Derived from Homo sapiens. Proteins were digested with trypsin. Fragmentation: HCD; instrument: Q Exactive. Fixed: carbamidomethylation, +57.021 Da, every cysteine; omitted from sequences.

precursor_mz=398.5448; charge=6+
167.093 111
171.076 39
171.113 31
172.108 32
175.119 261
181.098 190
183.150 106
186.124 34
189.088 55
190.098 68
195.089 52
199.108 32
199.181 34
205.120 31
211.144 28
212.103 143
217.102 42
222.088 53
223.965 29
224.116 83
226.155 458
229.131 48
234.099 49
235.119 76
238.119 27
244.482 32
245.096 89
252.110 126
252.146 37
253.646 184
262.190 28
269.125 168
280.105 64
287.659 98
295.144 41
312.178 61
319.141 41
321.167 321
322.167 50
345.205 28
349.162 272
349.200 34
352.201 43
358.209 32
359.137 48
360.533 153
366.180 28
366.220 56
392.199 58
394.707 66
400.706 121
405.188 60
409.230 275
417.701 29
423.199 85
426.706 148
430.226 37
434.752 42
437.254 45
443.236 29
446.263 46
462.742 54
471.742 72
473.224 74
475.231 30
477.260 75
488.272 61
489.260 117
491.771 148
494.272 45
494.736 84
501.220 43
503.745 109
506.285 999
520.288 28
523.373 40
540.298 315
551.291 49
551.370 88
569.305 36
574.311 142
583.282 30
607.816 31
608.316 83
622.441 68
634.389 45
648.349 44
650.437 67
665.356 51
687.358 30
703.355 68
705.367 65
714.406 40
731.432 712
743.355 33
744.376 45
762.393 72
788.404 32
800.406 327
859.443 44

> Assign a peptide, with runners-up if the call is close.
M[Oxidation]PGGPKPGGGPGLSTPGGHPKPPHR
Reliability: 0.98
Lower-ranked matches: nothing close

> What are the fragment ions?
y1 175.12
y2 312.18
y3 409.23
y3++ 205.12
y4 506.29
y4++ 253.65
y6 731.43
y6++ 366.22
y6+++ 244.48
y7++ 434.75
y9++ 491.77
y10++ 540.30
y10+++ 360.53
y18+++ 569.31
b2 245.10
b4 359.14
b10++ 426.71
b11++ 475.23
b12++ 503.75
y4-H2O 488.27
y4-NH3 489.26
y6-NH3 714.41
b2-CH4SO 181.10
b3-CH4SO 238.12
b6-CH4SO 520.29
b10-CH4SO 788.40
b10-H2O++ 417.70
b12-H2O++ 494.74
a2 217.10
int. GH-CO 167.09
int. ST-H2O 171.08
int. GL 171.11
int. ST 189.09
int. GH 195.09
int. TP 199.11
int. PGG 212.10
int. PK 226.16
int. HP 235.12
int. GGH 252.11
int. PGGG 269.13
int. PGGH 349.16
int. PGGGP 366.18
int. PGGGPG 423.20
int. PGGPK 437.25
int. PKPGGG 494.27
int. PGGHPK 574.31

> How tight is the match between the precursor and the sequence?
By calculation the m/z is 398.5427, which means an error of +5.3 ppm.